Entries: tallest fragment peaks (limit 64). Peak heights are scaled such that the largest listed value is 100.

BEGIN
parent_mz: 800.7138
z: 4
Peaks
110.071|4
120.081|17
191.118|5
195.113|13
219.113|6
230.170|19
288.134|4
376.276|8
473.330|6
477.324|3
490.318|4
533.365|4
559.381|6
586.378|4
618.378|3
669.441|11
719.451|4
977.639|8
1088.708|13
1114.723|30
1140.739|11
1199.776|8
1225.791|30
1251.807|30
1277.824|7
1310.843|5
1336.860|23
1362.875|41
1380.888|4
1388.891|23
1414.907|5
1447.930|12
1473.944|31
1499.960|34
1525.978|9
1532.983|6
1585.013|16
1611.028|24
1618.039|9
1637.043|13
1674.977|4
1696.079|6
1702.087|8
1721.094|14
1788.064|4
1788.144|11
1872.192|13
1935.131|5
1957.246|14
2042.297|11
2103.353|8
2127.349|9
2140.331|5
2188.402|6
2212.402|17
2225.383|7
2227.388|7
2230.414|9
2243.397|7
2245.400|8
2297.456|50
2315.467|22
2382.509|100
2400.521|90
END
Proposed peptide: FASFIDK(tmt)VQFLEQQNK(tmt)VLETK(tmt)
Match confidence: 85%
Molecular formula: C140[13C]12H242N31[15N]3O40 | Calculated mass: 3198.8261 Da | Precursor mass error: -0.0 ppm | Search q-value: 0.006 | Protein: Keratin, type II cytoskeletal 4 (KRT4, P19013) | Taxon: Homo sapiens | Neutral mass: 3198.826 Da
Identified fragments:
- 230.170: whole tag
- 120.081: immonium F
- 376.276: y1
- 219.113: b2
- 191.118: a2
- 1935.131: y12
- 1674.977: y10
- 288.134: b3-H2O
- 1788.064: y11
- 719.451: y4
- 477.324: y2

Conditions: This one is from Homo sapiens. The sample: material: esophageal biopsy; multiplexed: Barrett's esophagus, paired adjacent normal and non-Barrett's control biopsies. Proteolysis was carried out with trypsin. Measurements were performed with Q Exactive HF-X as the instrument. Note that fragments of known charge are reported as if singly charged.